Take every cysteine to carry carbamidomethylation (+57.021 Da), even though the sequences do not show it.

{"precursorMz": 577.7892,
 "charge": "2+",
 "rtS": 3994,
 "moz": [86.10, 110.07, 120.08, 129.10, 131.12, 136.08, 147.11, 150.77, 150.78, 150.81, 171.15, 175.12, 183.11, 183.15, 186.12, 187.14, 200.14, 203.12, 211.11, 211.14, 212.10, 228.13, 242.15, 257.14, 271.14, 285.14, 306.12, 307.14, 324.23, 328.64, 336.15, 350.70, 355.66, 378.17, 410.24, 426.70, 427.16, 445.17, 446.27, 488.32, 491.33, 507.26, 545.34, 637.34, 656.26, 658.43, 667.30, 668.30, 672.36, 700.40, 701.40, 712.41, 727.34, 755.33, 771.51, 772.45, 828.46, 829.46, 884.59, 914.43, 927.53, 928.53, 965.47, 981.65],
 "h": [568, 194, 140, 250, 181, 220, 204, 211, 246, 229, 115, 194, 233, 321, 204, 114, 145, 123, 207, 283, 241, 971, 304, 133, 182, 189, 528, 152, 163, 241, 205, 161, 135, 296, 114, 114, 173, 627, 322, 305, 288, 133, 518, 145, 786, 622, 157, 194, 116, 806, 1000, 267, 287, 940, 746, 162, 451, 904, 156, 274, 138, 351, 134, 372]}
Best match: IQFVCSLCK (highly likely, 90%)
Precursor error: +1.3 ppm; Share of listed intensity explained: 10%; Bond coverage: 5 of 8; From protein: A-kinase anchor protein 8-like (AKAP8L, Q9ULX6); Location: 387-395; Observed mass: 1153.564 Da; Stretches of unproven order: I1-Q2, F3-V4, S6-L7
Explained peaks:
147.11	y1
307.14	y2
507.26	y4
667.30	y5
242.15	b2
129.10	y1-H2O
86.10	immonium L/I
120.08	immonium F
Probable second peptide in the scan: LNVGAPDVTLR [z=2] - y1 175.12, b2 228.13, y4 488.32, y6 700.40, y8 828.46, y9 927.53

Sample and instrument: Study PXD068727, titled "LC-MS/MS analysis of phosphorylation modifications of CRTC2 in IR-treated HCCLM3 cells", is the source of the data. Organism(s): Homo sapiens. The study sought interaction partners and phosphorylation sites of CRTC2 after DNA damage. CRTC2 pull-down with Dynabeads from irradiated cells; reduction, alkylation, overnight trypsin digestion; EASY-nLC 1200 C18 nano-LC, 130 min gradient; Orbitrap Eclipse, data-dependent acquisition, MS1 60,000 and MS2 15,000 resolution. enzyme=trypsin. Tandem mass spectra were obtained on Orbitrap Eclipse by means of HCD fragmentation.